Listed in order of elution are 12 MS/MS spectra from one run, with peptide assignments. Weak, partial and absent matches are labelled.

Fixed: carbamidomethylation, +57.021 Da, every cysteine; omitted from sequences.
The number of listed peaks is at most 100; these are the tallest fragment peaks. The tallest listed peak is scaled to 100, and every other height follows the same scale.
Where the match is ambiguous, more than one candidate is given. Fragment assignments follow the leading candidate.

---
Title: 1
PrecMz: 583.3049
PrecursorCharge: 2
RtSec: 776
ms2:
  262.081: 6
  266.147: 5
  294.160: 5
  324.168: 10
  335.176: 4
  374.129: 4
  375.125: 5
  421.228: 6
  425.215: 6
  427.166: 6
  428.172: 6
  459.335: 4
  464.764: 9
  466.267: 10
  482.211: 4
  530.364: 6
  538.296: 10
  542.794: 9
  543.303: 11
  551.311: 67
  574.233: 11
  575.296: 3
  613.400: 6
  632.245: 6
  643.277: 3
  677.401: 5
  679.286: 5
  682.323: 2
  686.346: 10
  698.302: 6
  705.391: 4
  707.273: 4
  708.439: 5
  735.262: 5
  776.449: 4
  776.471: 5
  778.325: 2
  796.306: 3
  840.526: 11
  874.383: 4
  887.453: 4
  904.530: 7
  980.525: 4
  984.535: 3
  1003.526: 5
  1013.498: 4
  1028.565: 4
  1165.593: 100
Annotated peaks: y4 = 459.335, y5 +A = 530.364, y6 +M(ox) = 677.401, y7 +V = 776.471, y8 +Q = 904.530, b2 +M(ox)N = 262.081, b6 = 707.273, b7 +A = 778.325, y6-CH4SO = 613.400, y8-CH4SO = 840.526, b4-CH4SO = 425.215, b8-NH3 = 874.383, a6 = 679.286, prec-CH4SO²⁺ = 551.311
Putative peptide: M(ox)NQVM(ox)AALKK [probable]
Modifications: oxidation on M1 and oxidation on M5 | Calculated monoisotopic mass: 1164.5995 Da | Backbone bonds with an ion: 6 of 9 | Measured neutral mass: 1164.595 Da

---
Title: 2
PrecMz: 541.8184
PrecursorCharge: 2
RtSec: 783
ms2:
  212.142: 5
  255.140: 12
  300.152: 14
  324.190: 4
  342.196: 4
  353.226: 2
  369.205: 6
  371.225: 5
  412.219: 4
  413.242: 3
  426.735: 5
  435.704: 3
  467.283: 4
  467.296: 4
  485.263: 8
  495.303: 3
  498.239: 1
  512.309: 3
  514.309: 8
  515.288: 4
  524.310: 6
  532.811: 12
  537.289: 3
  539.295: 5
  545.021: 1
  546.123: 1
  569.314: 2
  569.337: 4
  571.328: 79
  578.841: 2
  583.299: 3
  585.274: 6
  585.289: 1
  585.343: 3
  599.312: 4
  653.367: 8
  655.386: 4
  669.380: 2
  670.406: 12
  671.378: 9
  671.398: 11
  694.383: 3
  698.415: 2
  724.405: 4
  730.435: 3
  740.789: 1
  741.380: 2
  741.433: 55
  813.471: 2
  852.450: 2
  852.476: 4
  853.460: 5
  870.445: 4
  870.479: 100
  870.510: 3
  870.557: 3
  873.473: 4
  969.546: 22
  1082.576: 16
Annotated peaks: y4 = 514.309, y5 +G = 571.328, y6 +V = 670.406, y7 +A = 741.433, y7²⁺ = 371.225, y8 +E = 870.479, y9 +V = 969.546, b3 +LVE = 342.196, b4 +A = 413.242, b5 +V = 512.309, b6 +G = 569.337, y2-NH3 = 255.140, y6-NH3 = 653.367, y7-NH3 = 724.405, y8-H2O = 852.476, y8-NH3 = 853.460, y8-H2O²⁺ = 426.735, b3-H2O = 324.190, prec-H2O²⁺ = 532.811
Putative peptide: LVEAVGKNPR [secure]
Modifications: none | Calculated monoisotopic mass: 1081.6244 Da | Backbone bonds with an ion: 6 of 9 | Measured neutral mass: 1081.622 Da

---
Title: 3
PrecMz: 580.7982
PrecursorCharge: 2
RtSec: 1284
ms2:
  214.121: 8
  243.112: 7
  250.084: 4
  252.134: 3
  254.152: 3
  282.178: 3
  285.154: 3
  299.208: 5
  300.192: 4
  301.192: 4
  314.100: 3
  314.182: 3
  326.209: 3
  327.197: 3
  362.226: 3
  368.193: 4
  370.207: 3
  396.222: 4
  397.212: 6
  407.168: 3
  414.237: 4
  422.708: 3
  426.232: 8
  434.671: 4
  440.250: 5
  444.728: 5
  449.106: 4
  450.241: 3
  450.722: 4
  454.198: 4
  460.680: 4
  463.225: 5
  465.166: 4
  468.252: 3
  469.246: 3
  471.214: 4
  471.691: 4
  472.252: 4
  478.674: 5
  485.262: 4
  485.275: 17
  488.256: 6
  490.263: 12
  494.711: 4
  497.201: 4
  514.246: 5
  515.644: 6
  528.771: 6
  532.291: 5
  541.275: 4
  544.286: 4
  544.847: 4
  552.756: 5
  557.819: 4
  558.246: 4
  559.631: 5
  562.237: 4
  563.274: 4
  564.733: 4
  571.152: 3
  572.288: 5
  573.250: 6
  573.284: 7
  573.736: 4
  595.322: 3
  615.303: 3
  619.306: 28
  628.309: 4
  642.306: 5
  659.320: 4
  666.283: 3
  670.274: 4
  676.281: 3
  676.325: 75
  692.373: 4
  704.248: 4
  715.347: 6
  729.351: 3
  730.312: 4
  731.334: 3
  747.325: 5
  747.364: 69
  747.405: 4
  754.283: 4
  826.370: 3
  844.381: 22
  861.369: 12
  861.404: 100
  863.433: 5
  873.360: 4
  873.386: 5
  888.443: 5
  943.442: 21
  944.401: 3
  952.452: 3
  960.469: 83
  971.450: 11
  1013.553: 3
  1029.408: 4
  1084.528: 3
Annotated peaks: y6 = 676.325, y7 +A = 747.364, b3 +AKV = 299.208, b4 +D = 414.237, b5 +A = 485.275, y7-H2O = 729.351, y8-H2O = 844.381, y9-H2O = 943.442, b3-NH3 = 282.178, b4-H2O = 396.222, b4-NH3 = 397.212, b5-NH3 = 468.252, prec-NH3²⁺ = 572.288
Putative peptide: AKVDAIGESDR [probable]
Modifications: none | Calculated monoisotopic mass: 1159.5833 Da | Backbone bonds with an ion: 3 of 10 | Measured neutral mass: 1159.582 Da

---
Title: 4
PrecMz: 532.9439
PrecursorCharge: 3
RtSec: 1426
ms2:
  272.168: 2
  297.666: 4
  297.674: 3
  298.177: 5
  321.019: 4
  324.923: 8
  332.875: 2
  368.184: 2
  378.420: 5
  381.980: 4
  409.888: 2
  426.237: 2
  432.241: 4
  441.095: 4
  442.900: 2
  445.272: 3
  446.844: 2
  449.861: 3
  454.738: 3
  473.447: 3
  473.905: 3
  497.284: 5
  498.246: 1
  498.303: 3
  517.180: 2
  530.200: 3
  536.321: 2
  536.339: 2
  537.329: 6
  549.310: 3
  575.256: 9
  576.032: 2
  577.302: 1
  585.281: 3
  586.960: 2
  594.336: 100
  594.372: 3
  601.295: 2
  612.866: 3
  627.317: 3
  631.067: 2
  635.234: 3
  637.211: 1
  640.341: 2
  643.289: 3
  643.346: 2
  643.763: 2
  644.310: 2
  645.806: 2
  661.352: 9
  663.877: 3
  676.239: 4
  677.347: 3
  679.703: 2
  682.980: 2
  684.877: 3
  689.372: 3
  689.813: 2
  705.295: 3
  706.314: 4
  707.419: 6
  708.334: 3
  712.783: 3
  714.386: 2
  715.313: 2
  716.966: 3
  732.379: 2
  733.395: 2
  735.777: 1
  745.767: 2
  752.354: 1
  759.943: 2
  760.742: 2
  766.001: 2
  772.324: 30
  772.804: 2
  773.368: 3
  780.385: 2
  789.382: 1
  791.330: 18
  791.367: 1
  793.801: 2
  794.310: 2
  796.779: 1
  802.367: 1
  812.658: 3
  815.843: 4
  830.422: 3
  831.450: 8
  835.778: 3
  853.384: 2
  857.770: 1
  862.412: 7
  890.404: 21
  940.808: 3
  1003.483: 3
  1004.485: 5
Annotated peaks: y2 +PR = 272.168, y4 +PQ = 497.284, y5 +P = 594.336, y5²⁺ = 297.674, y6 +I = 707.419, y13²⁺ = 733.395, b5 = 575.256, b7 +ES = 791.330, b8 +V = 890.404, b9 +I = 1003.483, y5-NH3 = 577.302, a8 = 862.412
Putative peptide: MRDTAESVIPPQPR [secure]
Modifications: none | Calculated monoisotopic mass: 1595.8090 Da | Backbone bonds with an ion: 7 of 13 | Measured neutral mass: 1595.810 Da

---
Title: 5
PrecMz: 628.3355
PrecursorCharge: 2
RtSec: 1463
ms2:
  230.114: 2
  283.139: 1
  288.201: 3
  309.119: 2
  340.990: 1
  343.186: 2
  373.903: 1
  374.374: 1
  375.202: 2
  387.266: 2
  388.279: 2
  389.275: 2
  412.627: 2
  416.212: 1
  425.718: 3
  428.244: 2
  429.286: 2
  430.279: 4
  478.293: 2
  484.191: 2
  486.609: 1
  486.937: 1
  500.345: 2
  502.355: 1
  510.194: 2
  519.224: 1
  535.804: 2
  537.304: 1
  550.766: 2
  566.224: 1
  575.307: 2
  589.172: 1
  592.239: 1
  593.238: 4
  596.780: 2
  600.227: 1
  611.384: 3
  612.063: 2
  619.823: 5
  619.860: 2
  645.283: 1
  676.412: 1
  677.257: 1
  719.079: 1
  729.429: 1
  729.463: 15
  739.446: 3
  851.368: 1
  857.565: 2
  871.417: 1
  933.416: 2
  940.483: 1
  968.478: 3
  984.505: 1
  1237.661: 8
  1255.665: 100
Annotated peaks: y2 +IR = 288.201, y3 +V = 387.266, y6 +TQI = 729.463, y7 +K = 857.565, y7²⁺ = 429.286, b9 = 968.478, y5-NH3 = 611.384, y8-NH3²⁺ = 478.293, y9-NH3²⁺ = 535.804, b5-NH3 = 510.194, a9 = 940.483, prec-NH3²⁺ = 619.823, prec = 1255.665
Putative peptide: (pyro)-QGDDKTQIVIR [probable]
Modifications: cyclisation to pyroglutamate on the N-terminus | Calculated monoisotopic mass: 1254.6568 Da | Backbone bonds with an ion: 4 of 10 | Measured neutral mass: 1254.656 Da

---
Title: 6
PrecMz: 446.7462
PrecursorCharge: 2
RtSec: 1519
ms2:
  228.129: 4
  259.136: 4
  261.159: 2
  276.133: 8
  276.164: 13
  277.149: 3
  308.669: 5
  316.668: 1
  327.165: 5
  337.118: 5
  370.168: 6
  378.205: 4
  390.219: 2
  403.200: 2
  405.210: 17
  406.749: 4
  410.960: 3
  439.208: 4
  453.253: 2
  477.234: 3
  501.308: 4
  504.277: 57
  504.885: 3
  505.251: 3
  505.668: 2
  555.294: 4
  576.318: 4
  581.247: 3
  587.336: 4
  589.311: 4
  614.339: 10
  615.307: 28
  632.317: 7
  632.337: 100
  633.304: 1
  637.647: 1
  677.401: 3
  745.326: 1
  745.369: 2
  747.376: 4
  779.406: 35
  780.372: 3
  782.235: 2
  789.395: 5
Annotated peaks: y2 +TR = 276.164, y3 +E = 405.210, y4 +V = 504.277, y5 +Q = 632.337, y5²⁺ = 316.668, y6 +F = 779.406, b2 +LF = 261.159, y2-NH3 = 259.136, y5-NH3 = 615.307, internal-FQ = 276.133
Putative peptide: LFQVETR [secure]
Modifications: none | Calculated monoisotopic mass: 891.4814 Da | Backbone bonds with an ion: 5 of 6 | Measured neutral mass: 891.478 Da

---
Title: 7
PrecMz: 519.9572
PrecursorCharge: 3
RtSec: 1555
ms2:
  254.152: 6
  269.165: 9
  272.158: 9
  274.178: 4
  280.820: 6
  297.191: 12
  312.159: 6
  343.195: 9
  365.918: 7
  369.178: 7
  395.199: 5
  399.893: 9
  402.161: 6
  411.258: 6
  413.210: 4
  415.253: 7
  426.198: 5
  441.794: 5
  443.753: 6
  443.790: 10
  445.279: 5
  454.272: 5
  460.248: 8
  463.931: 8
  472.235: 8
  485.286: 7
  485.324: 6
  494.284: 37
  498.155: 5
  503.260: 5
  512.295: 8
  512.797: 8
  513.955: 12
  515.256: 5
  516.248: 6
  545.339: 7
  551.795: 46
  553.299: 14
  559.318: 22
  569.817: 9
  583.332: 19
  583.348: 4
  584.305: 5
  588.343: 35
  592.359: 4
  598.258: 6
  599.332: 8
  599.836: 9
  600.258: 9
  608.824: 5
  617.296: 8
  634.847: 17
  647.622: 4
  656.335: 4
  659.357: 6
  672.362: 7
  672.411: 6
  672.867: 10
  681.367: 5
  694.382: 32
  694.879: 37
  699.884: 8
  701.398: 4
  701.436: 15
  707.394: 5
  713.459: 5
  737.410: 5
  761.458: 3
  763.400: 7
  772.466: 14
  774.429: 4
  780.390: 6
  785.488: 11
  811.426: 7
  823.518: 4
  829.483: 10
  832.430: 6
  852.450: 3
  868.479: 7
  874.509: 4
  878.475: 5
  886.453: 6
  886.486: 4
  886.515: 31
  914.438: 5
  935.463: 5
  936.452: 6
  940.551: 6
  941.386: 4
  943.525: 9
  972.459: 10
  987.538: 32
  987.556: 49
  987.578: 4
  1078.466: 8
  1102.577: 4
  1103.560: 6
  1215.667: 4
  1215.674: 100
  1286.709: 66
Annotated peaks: y4 = 460.248, y5 +K = 588.343, y6 +I = 701.436, y7 +A = 772.466, y8 +G = 829.483, y8²⁺ = 415.253, y9 +G = 886.515, y9²⁺ = 443.753, y10 +T = 987.556, y10²⁺ = 494.284, y11 +D = 1102.577, y11²⁺ = 551.795, y12 +L = 1215.667, y13 +A = 1286.709, y14²⁺ +T = 694.382, b3 +AVT = 272.158, b4 +A = 343.195, b7 +LDT = 672.362, y10-H2O²⁺ = 485.286, y12-H2O²⁺ = 599.332, y12-NH3²⁺ = 599.836, y13-H2O²⁺ = 634.847, b3-H2O = 254.152, b6-H2O = 553.299, b13-NH3²⁺ = 569.817, prec-H2O³⁺ = 513.955, y14²⁺ isotope = 694.879
Putative peptide: AVTALDTGGAIKGEVR [secure]
Modifications: none | Calculated monoisotopic mass: 1556.8522 Da | Backbone bonds with an ion: 11 of 15 | Measured neutral mass: 1556.850 Da

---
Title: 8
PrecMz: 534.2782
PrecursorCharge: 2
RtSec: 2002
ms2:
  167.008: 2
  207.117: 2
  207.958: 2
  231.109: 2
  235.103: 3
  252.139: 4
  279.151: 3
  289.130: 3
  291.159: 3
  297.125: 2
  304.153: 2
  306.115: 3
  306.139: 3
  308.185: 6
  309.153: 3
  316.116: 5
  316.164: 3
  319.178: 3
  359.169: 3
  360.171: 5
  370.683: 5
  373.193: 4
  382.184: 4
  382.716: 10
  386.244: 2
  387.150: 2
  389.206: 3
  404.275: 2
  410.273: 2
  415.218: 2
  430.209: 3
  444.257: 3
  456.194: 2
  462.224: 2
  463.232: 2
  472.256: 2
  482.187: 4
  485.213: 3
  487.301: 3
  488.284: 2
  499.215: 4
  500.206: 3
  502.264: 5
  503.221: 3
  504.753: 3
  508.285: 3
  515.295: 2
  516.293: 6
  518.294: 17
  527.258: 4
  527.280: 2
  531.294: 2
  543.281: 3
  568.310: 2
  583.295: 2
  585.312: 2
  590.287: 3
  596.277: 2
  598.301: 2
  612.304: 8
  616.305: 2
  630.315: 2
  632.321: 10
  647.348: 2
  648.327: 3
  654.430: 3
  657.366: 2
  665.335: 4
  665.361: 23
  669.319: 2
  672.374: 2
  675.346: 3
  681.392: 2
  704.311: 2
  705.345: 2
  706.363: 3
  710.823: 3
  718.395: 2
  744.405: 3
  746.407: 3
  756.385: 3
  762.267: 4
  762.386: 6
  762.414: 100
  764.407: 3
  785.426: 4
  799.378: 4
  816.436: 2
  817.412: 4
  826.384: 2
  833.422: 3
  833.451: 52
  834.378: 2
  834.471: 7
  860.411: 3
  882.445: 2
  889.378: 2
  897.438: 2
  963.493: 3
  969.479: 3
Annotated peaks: y5 = 518.294, y6 +F = 665.361, y7 +P = 762.414, y8 +A = 833.451, y6-H2O = 647.348, y7-H2O = 744.405, y7-NH3²⁺ = 373.193, internal-APF = 316.164, internal-PFN = 359.169, internal-APFN = 430.209, internal-PFNL = 472.256, internal-PFNLSG = 616.305
Putative peptide: AYAPFNLSGK [probable]
Modifications: none | Calculated monoisotopic mass: 1066.5447 Da | Backbone bonds with an ion: 4 of 9 | Measured neutral mass: 1066.542 Da

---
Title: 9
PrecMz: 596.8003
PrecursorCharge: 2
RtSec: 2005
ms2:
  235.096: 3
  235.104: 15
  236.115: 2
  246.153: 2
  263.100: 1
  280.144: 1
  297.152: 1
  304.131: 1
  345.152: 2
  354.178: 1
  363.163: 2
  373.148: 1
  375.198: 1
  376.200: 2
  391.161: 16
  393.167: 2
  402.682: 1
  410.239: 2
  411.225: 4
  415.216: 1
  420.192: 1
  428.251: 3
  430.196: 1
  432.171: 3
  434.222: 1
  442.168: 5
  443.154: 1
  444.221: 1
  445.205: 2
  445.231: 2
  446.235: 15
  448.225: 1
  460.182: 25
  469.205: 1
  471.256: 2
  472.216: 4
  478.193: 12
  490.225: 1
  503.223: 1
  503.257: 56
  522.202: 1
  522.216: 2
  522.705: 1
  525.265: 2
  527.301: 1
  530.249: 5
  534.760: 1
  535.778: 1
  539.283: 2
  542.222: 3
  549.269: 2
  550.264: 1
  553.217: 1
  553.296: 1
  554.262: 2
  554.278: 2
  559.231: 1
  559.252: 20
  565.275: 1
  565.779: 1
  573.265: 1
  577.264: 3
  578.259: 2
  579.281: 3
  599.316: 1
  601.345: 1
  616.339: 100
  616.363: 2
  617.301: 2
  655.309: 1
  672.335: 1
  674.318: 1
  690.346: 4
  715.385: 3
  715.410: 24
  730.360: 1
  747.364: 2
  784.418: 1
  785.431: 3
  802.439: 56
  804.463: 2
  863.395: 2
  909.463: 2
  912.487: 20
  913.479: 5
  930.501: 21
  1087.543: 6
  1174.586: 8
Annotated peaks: y2 +AR = 246.153, y3 +E = 375.198, y4 +A = 446.235, y5 +G = 503.257, y6 +I = 616.339, y7 +V = 715.410, y8 +S = 802.439, y9 +Q = 930.501, y10²⁺ +F = 539.283, b2 +DF = 263.100, b3 +Q = 391.161, b4 +S = 478.193, b5 +V = 577.264, b6 +I = 690.346, b7 +G = 747.364, y6-NH3 = 599.316, y9-H2O = 912.487, y9-NH3 = 913.479, b3-H2O = 373.148, b4-H2O = 460.182, b5-H2O = 559.252, b6-H2O = 672.335, a2 = 235.104, a3 = 363.163, a5 = 549.269, internal-QSVI = 428.251
Putative peptide: DFQSVIGAEAR [secure]
Modifications: none | Calculated monoisotopic mass: 1191.5884 Da | Backbone bonds with an ion: 9 of 10 | Measured neutral mass: 1191.586 Da

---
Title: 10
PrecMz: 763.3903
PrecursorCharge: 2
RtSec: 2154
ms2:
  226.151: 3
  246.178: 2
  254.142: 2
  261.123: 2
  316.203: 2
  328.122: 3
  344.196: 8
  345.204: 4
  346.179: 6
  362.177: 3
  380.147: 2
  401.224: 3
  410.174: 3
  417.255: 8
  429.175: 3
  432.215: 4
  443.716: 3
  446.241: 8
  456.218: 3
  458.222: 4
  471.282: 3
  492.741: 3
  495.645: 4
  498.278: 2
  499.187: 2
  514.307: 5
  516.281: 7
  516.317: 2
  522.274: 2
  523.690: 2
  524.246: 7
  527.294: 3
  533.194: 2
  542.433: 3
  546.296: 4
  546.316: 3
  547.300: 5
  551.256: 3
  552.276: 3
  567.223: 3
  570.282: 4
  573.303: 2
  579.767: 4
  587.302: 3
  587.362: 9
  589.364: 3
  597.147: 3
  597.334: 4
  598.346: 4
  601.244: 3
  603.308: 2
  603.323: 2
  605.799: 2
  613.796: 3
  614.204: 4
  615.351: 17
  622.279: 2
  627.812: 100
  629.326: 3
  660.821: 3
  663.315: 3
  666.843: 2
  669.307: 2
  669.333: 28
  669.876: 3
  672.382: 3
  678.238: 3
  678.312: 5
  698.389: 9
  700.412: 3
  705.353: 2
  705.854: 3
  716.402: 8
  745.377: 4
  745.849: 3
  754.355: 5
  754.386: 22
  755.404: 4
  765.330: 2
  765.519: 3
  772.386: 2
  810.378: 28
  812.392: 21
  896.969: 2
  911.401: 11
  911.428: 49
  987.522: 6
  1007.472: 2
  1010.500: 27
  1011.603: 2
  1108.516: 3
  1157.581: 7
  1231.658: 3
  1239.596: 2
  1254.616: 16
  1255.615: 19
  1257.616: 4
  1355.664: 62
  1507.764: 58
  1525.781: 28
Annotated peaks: y2 +VK = 246.178, y7 = 810.378, y8 +T = 911.428, y8²⁺ = 456.218, y9 +V = 1010.500, y11 +PF = 1254.616, y11²⁺ = 627.812, y12 +T = 1355.664, b5 = 516.281, b6 +V = 615.351, b7 +T = 716.402, y10-H2O²⁺ = 570.282, y12-H2O²⁺ = 669.333, b6-H2O = 597.334, b7-H2O = 698.389, prec-H2O²⁺ = 754.386, internal-PY = 261.123, internal-PFV = 344.196, y11 isotope = 1255.615
Putative peptide: VATPFVTPYGCSVK [secure]
Modifications: only the fixed ones | Calculated monoisotopic mass: 1524.7647 Da | Backbone bonds with an ion: 6 of 13 | Measured neutral mass: 1524.766 Da

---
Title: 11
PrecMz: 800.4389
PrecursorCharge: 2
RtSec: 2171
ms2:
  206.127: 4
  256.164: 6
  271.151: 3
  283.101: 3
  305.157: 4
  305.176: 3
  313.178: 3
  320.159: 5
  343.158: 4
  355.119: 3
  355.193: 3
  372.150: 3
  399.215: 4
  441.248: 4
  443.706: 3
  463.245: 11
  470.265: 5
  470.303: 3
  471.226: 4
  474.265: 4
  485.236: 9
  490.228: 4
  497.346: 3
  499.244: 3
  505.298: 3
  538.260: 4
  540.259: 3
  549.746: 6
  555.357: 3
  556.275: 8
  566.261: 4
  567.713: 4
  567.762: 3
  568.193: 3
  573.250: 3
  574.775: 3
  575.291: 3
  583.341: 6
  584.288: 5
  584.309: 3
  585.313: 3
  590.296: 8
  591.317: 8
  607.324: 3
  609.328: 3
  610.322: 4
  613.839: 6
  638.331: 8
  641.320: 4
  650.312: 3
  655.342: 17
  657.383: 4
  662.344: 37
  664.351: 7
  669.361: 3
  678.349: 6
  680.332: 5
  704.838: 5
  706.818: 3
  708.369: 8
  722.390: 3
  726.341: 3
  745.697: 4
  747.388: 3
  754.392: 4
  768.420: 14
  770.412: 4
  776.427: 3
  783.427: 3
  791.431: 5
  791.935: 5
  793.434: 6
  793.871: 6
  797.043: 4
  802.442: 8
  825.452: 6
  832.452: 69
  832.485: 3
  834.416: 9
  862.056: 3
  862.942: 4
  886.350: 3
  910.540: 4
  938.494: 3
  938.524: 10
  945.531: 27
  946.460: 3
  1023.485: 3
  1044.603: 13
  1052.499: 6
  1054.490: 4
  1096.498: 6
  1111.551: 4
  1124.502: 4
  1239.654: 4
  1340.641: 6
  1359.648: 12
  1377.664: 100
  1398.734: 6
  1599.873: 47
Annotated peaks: y6 = 662.344, y8 +GL = 832.452, b7 = 669.361, b8 +V = 768.420, b9 +G = 825.452, b10 +L = 938.524, a10 = 910.540, prec-H2O²⁺ = 791.431, prec-NH3²⁺ = 791.935, prec = 1599.873
Putative peptide: AGIEAQVVGLSEALSR [favoured]
Measured neutral mass: 1598.863 Da

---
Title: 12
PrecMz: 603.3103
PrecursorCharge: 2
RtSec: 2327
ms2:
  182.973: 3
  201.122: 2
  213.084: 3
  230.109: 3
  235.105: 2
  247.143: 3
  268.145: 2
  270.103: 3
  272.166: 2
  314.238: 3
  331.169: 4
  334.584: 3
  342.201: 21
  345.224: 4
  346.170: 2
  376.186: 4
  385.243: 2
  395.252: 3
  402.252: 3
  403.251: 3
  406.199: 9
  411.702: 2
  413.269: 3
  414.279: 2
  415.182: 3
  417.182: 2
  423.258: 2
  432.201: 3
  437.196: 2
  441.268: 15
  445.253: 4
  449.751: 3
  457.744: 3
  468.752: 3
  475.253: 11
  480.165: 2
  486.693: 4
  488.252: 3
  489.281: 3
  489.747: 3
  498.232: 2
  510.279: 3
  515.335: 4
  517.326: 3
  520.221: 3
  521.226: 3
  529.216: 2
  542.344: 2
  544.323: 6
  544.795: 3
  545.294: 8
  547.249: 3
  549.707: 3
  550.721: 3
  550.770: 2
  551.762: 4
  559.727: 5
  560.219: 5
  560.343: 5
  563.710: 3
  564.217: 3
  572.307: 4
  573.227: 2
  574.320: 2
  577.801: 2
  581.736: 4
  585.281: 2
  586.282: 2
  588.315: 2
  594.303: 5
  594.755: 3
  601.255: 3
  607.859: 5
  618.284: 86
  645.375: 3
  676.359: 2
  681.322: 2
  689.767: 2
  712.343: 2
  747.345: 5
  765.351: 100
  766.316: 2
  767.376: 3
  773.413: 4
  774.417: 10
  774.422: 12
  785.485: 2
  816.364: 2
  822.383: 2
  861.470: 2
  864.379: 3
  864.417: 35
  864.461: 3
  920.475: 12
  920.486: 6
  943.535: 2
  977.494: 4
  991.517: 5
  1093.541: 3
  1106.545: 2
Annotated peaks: y4 = 406.199, y5 +D = 521.226, y6 +P = 618.284, y7 +F = 765.351, y8 +V = 864.417, y9 +L = 977.494, b3 +IDL = 342.201, b4 +V = 441.268, y3-H2O = 331.169, y6-NH3 = 601.255, y7-H2O = 747.345, b4-H2O = 423.258, a2 = 201.122, prec-H2O²⁺ = 594.303, internal-PD = 213.084, internal-VF = 247.143, internal-DLVF = 475.253
Putative peptide: IDLVFPDGSSR [secure]
Modifications: none | Calculated monoisotopic mass: 1204.6088 Da | Backbone bonds with an ion: 6 of 10 | Measured neutral mass: 1204.606 Da

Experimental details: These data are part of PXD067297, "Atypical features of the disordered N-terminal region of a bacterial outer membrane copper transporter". Sample organism: Caulobacter vibrioides NA1000. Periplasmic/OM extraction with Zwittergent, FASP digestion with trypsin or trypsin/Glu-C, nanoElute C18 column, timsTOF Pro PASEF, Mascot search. Digestion protease: trypsin. Instrument of acquisition: timsTOF Pro.